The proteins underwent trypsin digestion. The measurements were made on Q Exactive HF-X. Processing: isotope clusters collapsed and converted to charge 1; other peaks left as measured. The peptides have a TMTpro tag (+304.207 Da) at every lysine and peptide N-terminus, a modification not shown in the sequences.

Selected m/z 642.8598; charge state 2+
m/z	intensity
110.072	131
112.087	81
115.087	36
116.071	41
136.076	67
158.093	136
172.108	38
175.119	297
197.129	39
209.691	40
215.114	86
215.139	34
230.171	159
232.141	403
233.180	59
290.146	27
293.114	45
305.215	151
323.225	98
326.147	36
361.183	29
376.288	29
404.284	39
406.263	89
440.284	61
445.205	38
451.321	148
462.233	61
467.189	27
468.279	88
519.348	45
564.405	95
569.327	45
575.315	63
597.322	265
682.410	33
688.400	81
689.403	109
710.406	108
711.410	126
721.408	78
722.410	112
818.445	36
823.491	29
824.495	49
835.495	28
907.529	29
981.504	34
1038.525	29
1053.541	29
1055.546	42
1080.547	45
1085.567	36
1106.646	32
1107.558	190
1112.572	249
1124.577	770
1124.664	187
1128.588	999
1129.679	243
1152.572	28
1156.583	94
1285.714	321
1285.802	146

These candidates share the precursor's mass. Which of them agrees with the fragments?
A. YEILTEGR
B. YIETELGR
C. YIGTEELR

A, YEILTEGR.

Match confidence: firm, 99%
Fragment annotation:
- 112.087: immonium R-NH3
- 136.076: immonium Y
- 158.093: y1-NH3
- 175.119: y1
- 215.114: y2-NH3
- 232.141: y2
- 305.215: whole tag
- 361.183: y3
- 440.284: a1
- 445.205: y4-NH3
- 462.233: y4
- 468.279: b1
- 569.327: a2
- 575.315: y5
- 597.322: b2
- 682.410: a3
- 688.400: y6
- 710.406: b3
- 823.491: b4